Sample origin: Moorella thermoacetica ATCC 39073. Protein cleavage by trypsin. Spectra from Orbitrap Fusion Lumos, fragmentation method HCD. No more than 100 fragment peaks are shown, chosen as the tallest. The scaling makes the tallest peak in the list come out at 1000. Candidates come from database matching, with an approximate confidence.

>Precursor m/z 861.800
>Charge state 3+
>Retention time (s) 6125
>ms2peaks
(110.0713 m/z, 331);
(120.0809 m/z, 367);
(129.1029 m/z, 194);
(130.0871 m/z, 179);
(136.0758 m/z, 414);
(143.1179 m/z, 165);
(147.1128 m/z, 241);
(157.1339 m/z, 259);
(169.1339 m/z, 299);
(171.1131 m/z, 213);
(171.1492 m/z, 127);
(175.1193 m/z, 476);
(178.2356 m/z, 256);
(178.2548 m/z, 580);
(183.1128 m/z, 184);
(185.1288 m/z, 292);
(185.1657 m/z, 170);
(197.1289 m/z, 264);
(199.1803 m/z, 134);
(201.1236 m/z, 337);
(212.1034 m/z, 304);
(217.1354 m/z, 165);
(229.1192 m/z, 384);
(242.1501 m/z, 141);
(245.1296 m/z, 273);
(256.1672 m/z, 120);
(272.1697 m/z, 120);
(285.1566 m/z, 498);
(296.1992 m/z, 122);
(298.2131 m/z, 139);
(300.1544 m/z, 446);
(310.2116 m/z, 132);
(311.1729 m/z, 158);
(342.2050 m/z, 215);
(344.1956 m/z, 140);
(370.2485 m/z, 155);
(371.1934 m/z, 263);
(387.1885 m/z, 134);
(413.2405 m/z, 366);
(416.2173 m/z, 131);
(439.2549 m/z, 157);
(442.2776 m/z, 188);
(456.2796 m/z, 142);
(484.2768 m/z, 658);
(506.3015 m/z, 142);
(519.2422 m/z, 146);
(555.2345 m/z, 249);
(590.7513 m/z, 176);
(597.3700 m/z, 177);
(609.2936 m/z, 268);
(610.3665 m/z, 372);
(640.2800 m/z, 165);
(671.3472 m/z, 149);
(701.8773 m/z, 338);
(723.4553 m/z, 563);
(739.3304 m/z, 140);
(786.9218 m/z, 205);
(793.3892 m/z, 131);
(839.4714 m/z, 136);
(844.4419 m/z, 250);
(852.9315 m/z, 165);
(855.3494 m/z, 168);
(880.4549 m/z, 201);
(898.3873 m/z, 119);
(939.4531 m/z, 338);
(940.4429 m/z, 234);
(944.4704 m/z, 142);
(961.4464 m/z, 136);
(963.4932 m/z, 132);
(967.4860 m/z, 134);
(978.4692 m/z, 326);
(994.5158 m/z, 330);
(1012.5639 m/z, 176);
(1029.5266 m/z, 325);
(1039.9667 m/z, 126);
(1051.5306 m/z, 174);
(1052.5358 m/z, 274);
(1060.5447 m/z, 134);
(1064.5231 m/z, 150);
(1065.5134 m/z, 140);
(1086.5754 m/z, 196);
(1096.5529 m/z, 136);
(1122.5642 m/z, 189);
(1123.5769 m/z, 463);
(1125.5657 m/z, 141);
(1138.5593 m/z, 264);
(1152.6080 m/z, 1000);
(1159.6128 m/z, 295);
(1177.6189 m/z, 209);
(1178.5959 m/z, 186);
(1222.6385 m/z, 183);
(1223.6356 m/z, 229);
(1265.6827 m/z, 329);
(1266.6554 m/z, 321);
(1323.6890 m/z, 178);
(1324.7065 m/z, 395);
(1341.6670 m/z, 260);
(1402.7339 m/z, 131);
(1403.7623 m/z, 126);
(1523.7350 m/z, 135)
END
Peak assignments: 175.1193 y1 +R, 442.2776 y4 +PVA, 610.3665 y6 +PA, 723.4553 y7 +L, 1152.6080 y11, 1265.6827 y12 +I, 1402.7339 y13 +H, 701.8773 y13^2, 786.9218 y15^2 +GL, 844.4419 y16^2 +D, 944.4704 y18^2 +EA, 1029.5266 y20^2 +AV, 229.1192 b2 +LD, 342.2050 b3 +I, 413.2405 b4 +A, 597.3700 b6 +LA, 201.1236 a2, 256.1672 internal ALA, 298.2131 internal IAL, 300.1544 internal DIA, 371.1934 internal AVEA, 110.0713 Imm-H
Plausible peptides:
#1 LDIALAVEADGLHIGQEDLPAPVAR (99%)
Elemental formula: C114H187N31O37
Cleavages seen: 15 of 24
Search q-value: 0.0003